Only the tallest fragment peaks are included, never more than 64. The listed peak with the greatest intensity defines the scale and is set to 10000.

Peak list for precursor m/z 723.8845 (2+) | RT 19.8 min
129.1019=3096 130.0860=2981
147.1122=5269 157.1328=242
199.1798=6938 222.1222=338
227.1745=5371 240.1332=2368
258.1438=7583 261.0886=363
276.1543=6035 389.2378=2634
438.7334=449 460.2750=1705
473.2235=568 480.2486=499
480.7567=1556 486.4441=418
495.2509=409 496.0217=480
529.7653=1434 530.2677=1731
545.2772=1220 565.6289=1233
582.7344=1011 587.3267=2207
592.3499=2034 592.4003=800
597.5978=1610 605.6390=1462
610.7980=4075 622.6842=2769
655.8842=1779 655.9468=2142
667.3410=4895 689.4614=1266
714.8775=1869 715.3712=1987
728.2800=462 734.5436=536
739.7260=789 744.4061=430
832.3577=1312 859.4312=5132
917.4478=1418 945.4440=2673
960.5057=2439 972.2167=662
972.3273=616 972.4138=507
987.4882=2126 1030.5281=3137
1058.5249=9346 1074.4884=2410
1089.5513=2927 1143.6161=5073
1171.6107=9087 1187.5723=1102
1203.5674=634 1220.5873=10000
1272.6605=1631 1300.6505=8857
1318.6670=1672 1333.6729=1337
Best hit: ILMETRDQAIEK - 0.99
Chemical formula: C61H107N17O21S; Monoisotopic mass: 1445.7548 Da; Mass error: -0.3 ppm; Share of listed intensity explained: 76%; Bond coverage: 10 of 11; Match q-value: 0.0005; Organism: Spironucleus salmonicida; Precursor neutral mass: 1445.754 Da; Order taken from the database: T5-R6
Fragment assignments:
147.11: y(1)
276.15: y(2)
389.24: y(3)
460.28: y(4)
960.51: y(8)
480.76: y(8)^2+
1089.55: y(9)
545.28: y(9)^2+
1220.59: y(10)
610.80: y(10)^2+
1333.67: y(11)
667.34: y(11)^2+
227.17: b(2)
744.41: b(6)
859.43: b(7)
987.49: b(8)
1058.52: b(9)
529.77: b(9)^2+
1171.61: b(10)
1300.65: b(11)
129.10: y(1)-H2O
130.09: y(1)-NH3
258.14: y(2)-H2O
1203.57: y(10)-NH3
199.18: a(2)
1030.53: a(9)
1143.62: a(10)
1272.66: a(11)
714.88: p-H2O^2+
715.37: p-NH3^2+
261.09: internal ME
530.27: b(9)^2+ 13C

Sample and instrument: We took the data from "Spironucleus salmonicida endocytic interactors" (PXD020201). The sample was obtained from Spironucleus salmonicida. Conditions of this sample: extract: native anti-HA co-immunoprecipitation eluate. Protease for the digest: trypsin. The spectra were recorded on Orbitrap Fusion Lumos.